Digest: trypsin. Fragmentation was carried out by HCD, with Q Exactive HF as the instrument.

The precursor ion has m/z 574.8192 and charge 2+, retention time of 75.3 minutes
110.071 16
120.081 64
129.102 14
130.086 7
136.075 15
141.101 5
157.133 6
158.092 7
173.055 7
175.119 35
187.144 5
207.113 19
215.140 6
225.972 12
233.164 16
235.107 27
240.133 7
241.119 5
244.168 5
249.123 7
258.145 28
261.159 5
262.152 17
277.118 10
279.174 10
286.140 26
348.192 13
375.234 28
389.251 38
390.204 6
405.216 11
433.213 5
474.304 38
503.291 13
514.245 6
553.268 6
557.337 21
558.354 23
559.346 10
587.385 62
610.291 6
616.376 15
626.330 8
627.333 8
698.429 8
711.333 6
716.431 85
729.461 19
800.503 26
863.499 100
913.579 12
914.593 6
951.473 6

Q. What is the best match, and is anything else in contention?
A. N[Deamidated]GLFELVISR (0.98)

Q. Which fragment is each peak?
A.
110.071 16 none
120.081 64 imm(F)
129.102 14 none
130.086 7 none
136.075 15 none
141.101 5 none
157.133 6 none
158.092 7 y1-NH3
173.055 7 b2
175.119 35 y1
187.144 5 none
207.113 19 none
215.140 6 none
225.972 12 none
233.164 16 internal LF-CO
235.107 27 none
240.133 7 none
241.119 5 none
244.168 5 none
249.123 7 internal FE-CO
258.145 28 a3
261.159 5 internal LF
262.152 17 y2
277.118 10 internal FE
279.174 10 none
286.140 26 b3
348.192 13 none
375.234 28 y3
389.251 38 none
390.204 6 internal LFE
405.216 11 a4
433.213 5 b4
474.304 38 y4
503.291 13 none
514.245 6 none
553.268 6 none
557.337 21 none
558.354 23 none
559.346 10 none
587.385 62 y5
610.291 6 none
616.376 15 none
626.330 8 none
627.333 8 none
698.429 8 y6-H2O
711.333 6 none
716.431 85 y6
729.461 19 none
800.503 26 none
863.499 100 y7
913.579 12 none
914.593 6 none
951.473 6 none

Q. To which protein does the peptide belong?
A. Putative prostaglandin F2 receptor negative regulator (SMAX5B_013653, A0A2U9B9X6), residues 274 to 283 (not unique: other genes encoding it, 2).

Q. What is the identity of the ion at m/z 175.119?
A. The annotation at m/z 175.119 is y1, which stands for the last residue (R), charge 1+.

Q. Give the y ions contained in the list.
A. y1, y2, y3, y4, y5, y6 and y7.